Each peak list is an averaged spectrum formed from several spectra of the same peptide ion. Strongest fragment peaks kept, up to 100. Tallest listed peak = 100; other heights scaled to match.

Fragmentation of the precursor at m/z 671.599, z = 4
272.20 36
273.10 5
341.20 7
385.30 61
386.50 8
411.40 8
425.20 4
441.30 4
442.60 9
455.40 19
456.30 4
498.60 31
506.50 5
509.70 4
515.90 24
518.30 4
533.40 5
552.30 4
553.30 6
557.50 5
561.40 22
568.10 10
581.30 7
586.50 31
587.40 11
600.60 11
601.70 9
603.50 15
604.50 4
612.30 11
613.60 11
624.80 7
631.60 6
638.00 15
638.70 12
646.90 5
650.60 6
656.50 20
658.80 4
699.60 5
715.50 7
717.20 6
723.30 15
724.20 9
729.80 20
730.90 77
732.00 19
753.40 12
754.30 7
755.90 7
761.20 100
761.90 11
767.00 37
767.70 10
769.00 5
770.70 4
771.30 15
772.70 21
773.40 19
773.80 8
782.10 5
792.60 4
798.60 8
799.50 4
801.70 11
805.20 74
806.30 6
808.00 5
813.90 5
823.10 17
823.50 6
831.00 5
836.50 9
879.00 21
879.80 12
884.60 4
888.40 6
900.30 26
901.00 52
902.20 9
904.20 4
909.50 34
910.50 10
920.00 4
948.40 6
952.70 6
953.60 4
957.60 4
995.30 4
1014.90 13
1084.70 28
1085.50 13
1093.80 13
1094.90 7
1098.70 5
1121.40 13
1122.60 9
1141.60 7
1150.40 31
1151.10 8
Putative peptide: AQC[Carbamidomethyl]LAHDLPDPLEPLEIDGTLLPR
Probability correct: 0.90
Bond coverage: 9 of 23
Protein match: Glycerol-3-phosphate acyltransferase (plsB, P0A7A7)
Protein's organism: Escherichia coli
Residues the ladder does not order: A1-H6, D7-L8, P9-D10, P11-E13, P14-E16, I17-D18, G19-T20, P23-R24
Peak annotations: {"y2": 272.20, "y3": 385.30, "y4": 498.60, "y6": 656.50, "y8": 884.60, "y14 2+": 782.10, "b6 2+": 341.20, "b8": 909.50, "b8 2+": 455.40, "b10 2+": 561.40, "b13 2+": 730.90, "b18 2+": 1014.90, "b20 2+": 1093.80, "b21 2+": 1150.40, "b20-H2O 2+": 1084.70, "b8 M+1": 910.50}

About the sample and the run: Biological source: Escherichia coli. Tandem mass spectra were obtained by CID. Fragments were measured at unit resolution, so match them within 0.5 m/z.